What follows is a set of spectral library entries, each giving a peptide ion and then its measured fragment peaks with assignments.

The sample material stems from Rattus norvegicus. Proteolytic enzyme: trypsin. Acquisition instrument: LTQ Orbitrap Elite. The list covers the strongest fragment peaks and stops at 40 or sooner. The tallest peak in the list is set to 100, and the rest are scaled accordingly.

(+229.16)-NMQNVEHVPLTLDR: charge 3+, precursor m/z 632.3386
102.05 [5] "immonium E"
110.07 [97] "immonium H"
175.12 [35] "y1"
183.15 [8] "internal-PL-28"
209.14 [10] "internal-HV-28"
211.14 [6] "internal-PL"
221.10 [7]
230.17 [19] "whole tag"
237.13 [5] "internal-HV"
249.10 [5] "internal-EH-18"
267.11 [9] "internal-EH"
273.12 [6] "y2-17"
302.16 [5]
312.19 [9] "internal-PLT"
344.21 [8] "b1"
359.18 [11]
376.28 [8]
386.20 [5] "y3-17"
408.72 [4]
447.31 [8]
475.25 [13] "b2"
492.28 [6]
504.28 [6] "y4"
527.77 [4]
540.30 [6] "internal-PLTLD"
541.77 [17] "b7(2+)"
603.31 [20] "b3"
617.36 [5] "y5"
689.36 [4] "a4"
697.39 [7] "y6-17"
714.41 [100] "y6"
717.36 [43] "b4"
788.43 [9] "a5"
813.48 [14] "y7"
816.42 [20] "b5"
818.39 [4]
917.47 [8] "a6"
945.47 [59] "b6"
950.54 [10] "y8"
1079.58 [5] "y9"
Match confidence: 99%

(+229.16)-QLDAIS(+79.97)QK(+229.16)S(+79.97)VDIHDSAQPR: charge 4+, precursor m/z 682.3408
110.07 [82] "immonium H"
120.08 [7]
166.06 [10]
175.12 [10] "y1"
230.17 [30] "whole tag"
251.15 [14] "internal-IH"
253.09 [14] "internal-HD"
255.15 [19] "y2-17"
272.17 [11] "y2"
358.23 [15] "b1"
376.28 [9]
405.70 [66] "y7(2+)"
428.76 [7]
462.24 [29] "y8(2+)"
471.27 [10] "y4"
471.31 [7] "b2"
488.97 [10]
536.64 [14]
558.30 [54] "y5"
586.34 [38] "b3"
628.85 [7]
629.10 [9]
633.35 [26]
633.60 [33]
637.85 [8]
638.10 [10]
657.38 [28] "b4"
673.33 [100] "y6"
697.41 [7]
740.45 [7]
770.46 [8] "b5"
792.09 [6]
803.96 [7]
804.46 [95]
810.39 [26] "y7"
813.47 [22]
839.48 [6] "b6-98"
853.45 [9] "b11-98(2+)"
861.00 [13]
861.51 [17]
Match confidence: 99%

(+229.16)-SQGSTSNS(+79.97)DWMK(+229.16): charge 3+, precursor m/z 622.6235
110.07 [12]
132.08 [4]
136.08 [5]
159.09 [74] "immonium W"
170.06 [6]
175.12 [5]
184.07 [4] "internal-SN-18"
185.06 [4]
202.08 [3] "internal-SN"
227.11 [4]
230.17 [32] "whole tag"
242.08 [3]
254.08 [4]
271.10 [4]
274.12 [3]
286.16 [3]
299.10 [9]
317.20 [8] "b1"
336.68 [4]
338.69 [6] "y3-17(2+)"
371.14 [4]
376.28 [90] "y1"
502.28 [18] "b3"
507.32 [100] "y2"
538.25 [4]
561.32 [8] "a4"
571.30 [7] "b4-18"
589.31 [23] "b4"
662.37 [9] "a5"
672.35 [8] "b5-18"
690.36 [23] "b5"
693.40 [18] "y3"
749.40 [6] "a6"
759.38 [5] "b6-18"
777.40 [14] "b6"
794.42 [4]
808.42 [4] "y4"
891.44 [13] "b7"
1075.49 [17] "b9-98"
1173.46 [4] "b9"
Match confidence: 98%

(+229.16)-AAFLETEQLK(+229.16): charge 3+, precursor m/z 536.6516
101.07 [4] "immonium Q"
102.05 [13] "immonium E"
110.07 [4]
120.08 [6] "immonium F"
136.08 [3]
149.04 [36]
167.06 [20]
175.12 [4]
195.08 [3]
197.13 [3]
213.09 [3]
221.08 [7]
223.06 [9]
225.04 [4]
230.17 [17] "whole tag"
239.09 [7]
281.05 [37]
299.06 [100]
301.21 [4] "b1"
341.02 [5]
344.98 [23]
359.03 [11]
372.24 [9] "b2"
376.28 [32] "y1"
415.04 [41]
444.57 [5]
489.36 [18] "y2"
491.32 [4] "a3"
505.32 [4]
519.31 [26] "b3"
589.32 [7]
600.39 [8] "y3-17"
604.40 [4] "a4"
617.42 [9] "y3"
632.40 [15] "b4"
702.40 [4]
746.46 [4] "y4"
761.44 [15] "b5"
844.49 [3]
862.50 [4]
Match confidence: 99%

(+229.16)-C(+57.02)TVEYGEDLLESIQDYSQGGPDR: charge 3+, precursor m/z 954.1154
101.07 [6] "immonium Q"
102.06 [10] "immonium E"
120.08 [13]
136.08 [28] "immonium Y"
173.13 [10] "internal-TV-28"
175.12 [33] "y1"
187.07 [15] "internal-GE"
201.12 [7] "internal-TV"
230.17 [22] "whole tag"
243.13 [11] "internal-LE"
244.09 [11] "internal-QD"
245.08 [7] "internal-ED"
302.10 [23] "internal-GED"
312.16 [11]
369.22 [12]
370.17 [8] "y3-17"
376.28 [10]
444.22 [8] "y4"
465.16 [29] "internal-YGED"
491.25 [11] "b2"
501.24 [23] "y5"
590.32 [30] "b3"
629.30 [8] "y6"
716.33 [20] "y7"
719.36 [81] "b4"
859.44 [8]
879.40 [38] "y8"
882.42 [43] "b5"
939.44 [17] "b6"
994.42 [32] "y9"
1068.49 [14] "b7"
1105.46 [13] "y10-17"
1122.48 [39] "y10"
1183.51 [100] "b8"
1235.57 [12] "y11"
1296.60 [32] "b9"
1322.60 [24] "y12"
1409.69 [7] "b10"
1451.64 [20] "y13"
1564.73 [7] "y14"
Match confidence: 99%

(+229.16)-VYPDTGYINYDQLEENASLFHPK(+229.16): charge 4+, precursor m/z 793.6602
101.07 [6] "immonium Q"
102.05 [4] "immonium E"
110.07 [10] "immonium H"
120.08 [10] "immonium F"
136.08 [88] "immonium Y"
228.13 [6] "internal-IN"
230.17 [17] "whole tag"
244.09 [11] "internal-DQ"
250.12 [9] "internal-NY-28"
278.11 [6] "internal-NY"
296.12 [4]
305.70 [5] "y3(2+)"
329.24 [13] "b1"
357.18 [4] "internal-DQL"
376.28 [20] "y1"
393.14 [4] "internal-NYD"
394.21 [5]
407.16 [5] "internal-YDQ"
422.72 [6]
447.31 [4]
472.33 [4]
473.33 [100] "y2"
492.30 [26] "b2"
571.83 [4] "y8(2+)"
610.39 [18] "y3"
615.40 [10]
636.35 [4] "y9(2+)"
700.87 [6] "y10(2+)"
704.38 [14] "b4"
757.46 [10] "y4"
763.31 [5]
805.43 [6] "b5"
862.45 [50] "b6"
870.54 [4] "y5"
957.57 [7] "y6"
997.52 [15] "a7"
1025.52 [35] "b7"
1138.60 [6] "b8"
1142.65 [4] "y8"
1252.64 [5] "b9"
Match confidence: 99%